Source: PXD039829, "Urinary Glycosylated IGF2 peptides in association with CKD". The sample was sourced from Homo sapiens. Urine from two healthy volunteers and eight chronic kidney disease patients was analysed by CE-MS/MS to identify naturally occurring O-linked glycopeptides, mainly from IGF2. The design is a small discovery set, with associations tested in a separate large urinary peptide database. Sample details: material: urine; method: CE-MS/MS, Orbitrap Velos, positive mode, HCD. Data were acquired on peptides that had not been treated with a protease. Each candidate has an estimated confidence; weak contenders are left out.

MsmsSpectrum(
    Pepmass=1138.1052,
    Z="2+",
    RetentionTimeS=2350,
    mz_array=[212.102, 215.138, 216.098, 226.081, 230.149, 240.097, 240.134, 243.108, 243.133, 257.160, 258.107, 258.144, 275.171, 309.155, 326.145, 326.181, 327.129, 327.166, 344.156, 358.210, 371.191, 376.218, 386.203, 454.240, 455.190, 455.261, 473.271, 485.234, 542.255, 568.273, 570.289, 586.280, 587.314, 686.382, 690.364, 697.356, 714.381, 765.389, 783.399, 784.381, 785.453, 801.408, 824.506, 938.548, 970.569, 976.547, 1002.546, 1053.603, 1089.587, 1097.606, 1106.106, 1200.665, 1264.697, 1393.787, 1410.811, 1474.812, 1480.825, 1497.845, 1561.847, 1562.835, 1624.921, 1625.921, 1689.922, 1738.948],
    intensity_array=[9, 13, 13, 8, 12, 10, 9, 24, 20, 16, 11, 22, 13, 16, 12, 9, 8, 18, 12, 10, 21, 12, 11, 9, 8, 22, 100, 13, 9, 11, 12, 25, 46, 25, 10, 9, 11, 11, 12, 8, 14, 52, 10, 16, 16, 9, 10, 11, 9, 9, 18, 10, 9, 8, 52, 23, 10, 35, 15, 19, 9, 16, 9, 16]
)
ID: IEQNTKSPLFM(ox)GKVVNPTQK
Confidence in the match: 0.99
Modifications: oxidation on M11; Theoretical neutral mass: 2274.2042 Da; Matched intensity: 80%; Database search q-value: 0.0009; Protein match: Alpha-1-antitrypsin (SERPINA1, P01009); Residues the ladder does not order: I1-E2, P8-M11, G12-K13, Q19-K20
Peak identities: internal NP 212.10; a_2 215.14; internal NT 216.10; internal TK 230.15; internal EQ-H2O 240.10; internal QN 243.11; b_2 243.13; y_2-H2O 257.16; internal EQ 258.11; y_2-NH3 258.14; y_2 275.17; internal PTQ-H2O 309.16; internal QNT-H2O 326.15; internal PTQ 327.17; internal QNT 344.16; y_3-H2O 358.21; b_3 371.19; y_3 376.22; y_4-H2O 455.26; y_4 473.27; b_4 485.23; b_5-H2O 568.27; y_5-NH3 570.29; b_5 586.28; y_5 587.31; y_6 686.38; internal PLFM(ox)GK 690.36; b_6-NH3 697.36; b_6 714.38; b_7-H2O 783.40; b_7-NH3 784.38; y_7 785.45; b_7 801.41; y_9 970.57; y_10-CH4SO 1053.60; precursor-CH4SO++ 1106.11; y_11-CH4SO 1200.67; y_13-CH4SO 1410.81; y_13 1474.81; y_14-CH4SO 1497.85; y_14 1561.85; y_15 1689.92; b_16-CH4SO 1738.95